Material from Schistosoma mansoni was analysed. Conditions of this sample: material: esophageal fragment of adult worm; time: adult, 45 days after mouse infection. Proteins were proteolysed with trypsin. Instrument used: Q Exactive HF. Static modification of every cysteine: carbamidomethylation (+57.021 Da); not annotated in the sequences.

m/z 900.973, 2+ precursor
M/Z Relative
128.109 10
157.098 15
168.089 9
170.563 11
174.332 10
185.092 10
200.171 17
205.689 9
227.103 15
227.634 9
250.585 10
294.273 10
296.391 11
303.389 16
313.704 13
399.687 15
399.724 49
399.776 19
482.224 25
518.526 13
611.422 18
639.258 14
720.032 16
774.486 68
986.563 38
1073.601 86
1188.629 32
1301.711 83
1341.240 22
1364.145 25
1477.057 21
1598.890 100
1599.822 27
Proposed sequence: SPESVLDSPDYPLLLR
Match probability: 90%
Formula: C81H129N19O27; Calculated monoisotopic mass: 1799.9305 Da; Matched intensity: 49%; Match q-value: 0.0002; Neutral mass: 1799.931 Da; Residues whose order the peaks leave open: S1-P2, E3-V5, P9-D10, P12-R16
Ion assignments: a2 157.10 | b2 185.09 | PE internal 227.10 | b5-H2O 482.22 | y5 611.42 | y6 774.49 | y8 986.56 | y9 1073.60 | y10 1188.63 | y11 1301.71 | y14-NH3 1599.82